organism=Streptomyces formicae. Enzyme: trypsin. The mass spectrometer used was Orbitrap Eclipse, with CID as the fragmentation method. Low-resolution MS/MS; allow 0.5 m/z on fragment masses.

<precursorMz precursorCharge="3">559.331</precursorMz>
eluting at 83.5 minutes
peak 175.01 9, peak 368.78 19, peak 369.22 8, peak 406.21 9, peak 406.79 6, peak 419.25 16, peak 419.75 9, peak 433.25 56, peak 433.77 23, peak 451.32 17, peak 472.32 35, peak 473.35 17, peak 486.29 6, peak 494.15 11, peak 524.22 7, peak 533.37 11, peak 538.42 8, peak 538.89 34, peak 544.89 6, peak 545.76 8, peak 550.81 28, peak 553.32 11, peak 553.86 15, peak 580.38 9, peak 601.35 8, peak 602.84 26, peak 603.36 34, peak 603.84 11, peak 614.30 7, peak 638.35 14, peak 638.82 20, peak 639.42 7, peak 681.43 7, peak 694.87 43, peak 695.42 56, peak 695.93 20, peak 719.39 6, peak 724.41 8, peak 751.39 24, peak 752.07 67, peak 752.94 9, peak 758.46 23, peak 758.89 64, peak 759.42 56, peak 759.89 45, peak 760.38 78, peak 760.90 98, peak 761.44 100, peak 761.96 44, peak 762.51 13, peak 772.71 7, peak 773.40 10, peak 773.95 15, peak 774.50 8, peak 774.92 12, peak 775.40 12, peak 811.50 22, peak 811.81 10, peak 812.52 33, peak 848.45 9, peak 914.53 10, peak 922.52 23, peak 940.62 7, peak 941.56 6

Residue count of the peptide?
11 residues.

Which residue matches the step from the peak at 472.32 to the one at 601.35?
Measured gap 129.03 versus residue mass 129.04: a match to glutamate (E).

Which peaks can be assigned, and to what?
y1 +R (175.01) | y4 +ALL (472.32) | y5 +E (601.35) | y7 +PL (811.50) | y7++ (406.21) | y8 +E (940.62) | b1 +(tmtpro)-Q (433.25) | b2 +F (580.38) | b3++ +R (368.78) | b6++ +EPL (538.42) | b7++ +E (602.84) | b8++ +A (638.82) | b9++ +L (694.87) | b10++ +L (751.39) | b3-NH3 (719.39) | b4-NH3 (848.45)

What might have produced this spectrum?
(tmtpro)-QFREPLEALLR
Certainty: 0.99
Competing matches: none found

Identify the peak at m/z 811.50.
It is y7 at m/z 811.50: the last 7 residues (PLEALLR), charge 1+.

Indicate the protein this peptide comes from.
Transcriptional regulator, TetR family (KY5_1072, A0A291Q2V2), residues 133 to 143.

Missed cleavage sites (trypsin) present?
Missed sites: 1, after R3.